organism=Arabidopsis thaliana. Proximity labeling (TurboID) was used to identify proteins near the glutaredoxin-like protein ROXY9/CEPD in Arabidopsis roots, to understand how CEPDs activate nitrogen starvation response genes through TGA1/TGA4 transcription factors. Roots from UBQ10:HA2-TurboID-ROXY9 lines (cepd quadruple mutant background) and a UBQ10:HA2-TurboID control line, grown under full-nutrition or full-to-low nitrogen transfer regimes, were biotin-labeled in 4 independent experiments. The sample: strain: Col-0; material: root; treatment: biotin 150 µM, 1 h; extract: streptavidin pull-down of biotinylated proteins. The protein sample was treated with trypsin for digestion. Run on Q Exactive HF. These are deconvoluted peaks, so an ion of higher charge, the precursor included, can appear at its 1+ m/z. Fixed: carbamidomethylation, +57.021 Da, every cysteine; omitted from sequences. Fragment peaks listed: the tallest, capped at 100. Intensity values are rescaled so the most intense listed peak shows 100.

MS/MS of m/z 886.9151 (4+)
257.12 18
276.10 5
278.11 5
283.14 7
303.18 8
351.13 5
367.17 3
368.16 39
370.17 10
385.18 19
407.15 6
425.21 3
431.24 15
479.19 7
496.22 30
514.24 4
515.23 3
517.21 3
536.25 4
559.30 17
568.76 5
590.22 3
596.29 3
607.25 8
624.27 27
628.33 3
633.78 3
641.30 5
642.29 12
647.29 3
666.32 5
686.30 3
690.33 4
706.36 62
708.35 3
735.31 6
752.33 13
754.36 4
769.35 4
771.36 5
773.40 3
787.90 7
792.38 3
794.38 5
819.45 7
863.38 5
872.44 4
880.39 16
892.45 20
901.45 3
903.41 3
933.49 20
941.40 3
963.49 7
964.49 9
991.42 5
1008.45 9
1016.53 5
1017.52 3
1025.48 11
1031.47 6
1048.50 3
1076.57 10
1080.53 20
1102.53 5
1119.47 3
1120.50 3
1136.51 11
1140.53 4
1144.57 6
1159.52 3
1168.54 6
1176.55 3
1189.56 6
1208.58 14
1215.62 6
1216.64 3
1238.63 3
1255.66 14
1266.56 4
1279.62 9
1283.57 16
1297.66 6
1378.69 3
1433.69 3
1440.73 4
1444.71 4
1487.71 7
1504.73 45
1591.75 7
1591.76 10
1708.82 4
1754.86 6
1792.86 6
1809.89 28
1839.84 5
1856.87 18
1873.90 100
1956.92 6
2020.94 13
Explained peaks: internal QQ 257.12, internal QM[+15.9949] 276.10, internal PGQ 283.14, y2 303.18, b3-NH3 351.13, b3 368.16, internal PGQS 370.17, internal QQQ 385.18, internal PQAQ 425.21, y3 431.24, b4-NH3 479.19, b4 496.22, internal FLQM[+15.9949] 536.25, y4 559.30, y9-NH3++ 596.29, b5-NH3 607.25, b5 624.27, internal PQAQM[+15.9949]N 686.30, y5 706.36, b6-NH3 735.31, b6 752.33, y6 819.45, b7 880.39, y7 933.49, b8-NH3 991.42, b8 1008.45, y8-CH4SO 1016.53, y8 1080.53, b9 1136.51, y9 1208.58, y10-CH4SO 1215.62, y10 1279.62, b10 1283.57, y12-CH4SO 1440.73, y12-NH3 1487.71, y12 1504.73, y13 1591.76, y16-CH4SO 1809.89, y16-NH3 1856.87, y16 1873.90, y17 2020.94
Rank 1: [-17.0265]-QQQQQQQQQFLQM[+15.9949]PGQSPQAQM[+15.9949]NIFQQQR
Probability: 0.99
Modified residues: cyclisation to pyroglutamate on the N-terminus, oxidation on M13 and oxidation on M22 | Intensity explained: 69% | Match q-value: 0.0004 | Species: Arabidopsis thaliana | Neutral mass: 3543.631 Da